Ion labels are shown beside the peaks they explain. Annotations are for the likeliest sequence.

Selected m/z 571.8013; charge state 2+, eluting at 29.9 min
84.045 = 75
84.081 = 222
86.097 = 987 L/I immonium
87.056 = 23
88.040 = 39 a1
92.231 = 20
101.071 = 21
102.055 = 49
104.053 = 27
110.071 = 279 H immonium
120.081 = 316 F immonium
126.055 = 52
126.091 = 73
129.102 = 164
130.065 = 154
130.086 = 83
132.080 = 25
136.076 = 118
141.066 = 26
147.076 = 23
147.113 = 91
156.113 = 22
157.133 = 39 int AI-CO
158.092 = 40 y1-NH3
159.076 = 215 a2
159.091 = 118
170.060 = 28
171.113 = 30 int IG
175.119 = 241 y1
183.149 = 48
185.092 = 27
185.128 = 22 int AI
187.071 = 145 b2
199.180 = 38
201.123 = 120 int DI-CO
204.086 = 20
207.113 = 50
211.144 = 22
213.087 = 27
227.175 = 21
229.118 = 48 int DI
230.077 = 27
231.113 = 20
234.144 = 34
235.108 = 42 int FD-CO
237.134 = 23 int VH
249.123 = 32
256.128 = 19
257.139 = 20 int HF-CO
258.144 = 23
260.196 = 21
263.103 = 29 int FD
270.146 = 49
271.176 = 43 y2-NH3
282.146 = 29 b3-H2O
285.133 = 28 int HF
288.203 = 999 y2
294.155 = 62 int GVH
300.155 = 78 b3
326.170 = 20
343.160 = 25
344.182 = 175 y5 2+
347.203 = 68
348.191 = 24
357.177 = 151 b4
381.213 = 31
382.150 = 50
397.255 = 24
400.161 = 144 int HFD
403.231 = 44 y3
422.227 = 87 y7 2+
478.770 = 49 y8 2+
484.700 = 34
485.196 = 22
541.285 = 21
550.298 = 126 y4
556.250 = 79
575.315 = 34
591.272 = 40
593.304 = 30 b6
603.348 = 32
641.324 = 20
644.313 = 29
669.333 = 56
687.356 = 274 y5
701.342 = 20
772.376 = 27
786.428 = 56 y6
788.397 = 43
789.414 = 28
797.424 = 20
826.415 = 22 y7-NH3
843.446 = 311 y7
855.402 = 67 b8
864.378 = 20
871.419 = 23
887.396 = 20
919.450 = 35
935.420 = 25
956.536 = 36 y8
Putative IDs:
  DAIGVHFDIR | confident
Mods: none
Monoisotopic mass: 1141.5880 Da
Explained intensity: 66%
Cleavages seen: 8 of 9
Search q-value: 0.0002
From protein: GH20802p (Dmel\CG2233, Q9W3L4)
Location: 269-278
Taxon: Drosophila melanogaster
Measured neutral mass: 1141.588 Da

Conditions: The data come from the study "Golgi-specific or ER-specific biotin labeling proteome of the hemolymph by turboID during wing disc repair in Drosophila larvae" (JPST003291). The sample was prepared from Drosophila melanogaster. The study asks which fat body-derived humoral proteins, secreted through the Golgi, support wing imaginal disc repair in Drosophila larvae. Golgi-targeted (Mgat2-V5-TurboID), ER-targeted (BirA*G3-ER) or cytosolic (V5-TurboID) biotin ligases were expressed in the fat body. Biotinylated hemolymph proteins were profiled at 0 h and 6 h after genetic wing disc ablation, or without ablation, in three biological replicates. Larval hemolymph was collected; biotinylated proteins were captured on NeutrAvidin beads, trypsin-digested and desalted on SDB tips. Peptides ran on EASY-nLC 1200 with a C18 nano column and Q Exactive in data-dependent mode, with label-free quantification. Sample conditions: material: larval hemolymph; genotype: fat body Mgat2-V5-TurboID (Golgi-targeted); treatment: wing disc ablation. Proteins were cut into peptides with trypsin. Spectra were recorded on Q Exactive using HCD fragmentation.